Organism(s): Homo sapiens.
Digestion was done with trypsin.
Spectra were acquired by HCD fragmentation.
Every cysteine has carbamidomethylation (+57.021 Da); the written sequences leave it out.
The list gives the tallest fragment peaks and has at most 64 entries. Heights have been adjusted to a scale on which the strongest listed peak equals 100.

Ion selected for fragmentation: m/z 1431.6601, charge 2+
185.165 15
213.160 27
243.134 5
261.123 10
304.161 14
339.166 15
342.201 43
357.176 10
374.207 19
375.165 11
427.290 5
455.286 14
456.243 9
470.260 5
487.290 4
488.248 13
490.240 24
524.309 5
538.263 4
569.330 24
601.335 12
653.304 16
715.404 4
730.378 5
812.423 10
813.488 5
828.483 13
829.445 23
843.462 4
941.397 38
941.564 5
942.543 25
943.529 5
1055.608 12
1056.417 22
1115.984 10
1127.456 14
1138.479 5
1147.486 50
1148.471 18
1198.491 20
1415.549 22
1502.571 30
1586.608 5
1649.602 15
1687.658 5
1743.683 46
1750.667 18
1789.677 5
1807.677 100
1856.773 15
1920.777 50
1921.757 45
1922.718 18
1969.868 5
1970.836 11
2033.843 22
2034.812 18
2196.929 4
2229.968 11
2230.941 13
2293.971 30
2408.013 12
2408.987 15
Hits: {"VIEINPYLLGTM(ox)SGCAADCQYWER": 0.99}
Formula: C124H188N32O40S3 | Theoretical neutral mass: 2861.2823 Da | Mass error: +8.2 ppm | Explained intensity: 77% | Backbone bonds with an ion: 19 of 23 | Taxon: Homo sapiens | Residues the ladder does not order: V1-I2, G14-C15, C19-Q20, E23-R24
Peak labels:
185.165 15 a2
213.160 27 b2
243.134 5 IE internal
261.123 10 PY internal
304.161 14 y2
339.166 15 EIN-H2O internal
342.201 43 b3
357.176 10 EIN internal
374.207 19 PYL internal
375.165 11 NPY internal
427.290 5 a4
455.286 14 b4
456.243 9 none
470.260 5 IEIN internal
487.290 4 PYLL internal
488.248 13 INPY internal
490.240 24 y3
524.309 5 none
538.263 4 none
569.330 24 b5
601.335 12 none
653.304 16 y4
715.404 4 none
730.378 5 none
812.423 10 b7-NH3
813.488 5 none
828.483 13 none
829.445 23 b7
843.462 4 none
941.397 38 y6
941.564 5 none
942.543 25 none
943.529 5 none
1055.608 12 b9
1056.417 22 y7
1115.984 10 none
1127.456 14 y8
1138.479 5 y19-H2O 2+
1147.486 50 y19 2+
1148.471 18 none
1198.491 20 y9
1415.549 22 y11
1502.571 30 y12
1586.608 5 none
1649.602 15 y13
1687.658 5 none
1743.683 46 y15-CH4SO
1750.667 18 y14
1789.677 5 y15-H2O
1807.677 100 y15
1856.773 15 y16-CH4SO
1920.777 50 y16
1921.757 45 none
1922.718 18 none
1969.868 5 none
1970.836 11 none
2033.843 22 y17
2034.812 18 none
2196.929 4 y18
2229.968 11 y19-CH4SO
2230.941 13 none
2293.971 30 y19
2408.013 12 y20
2408.987 15 none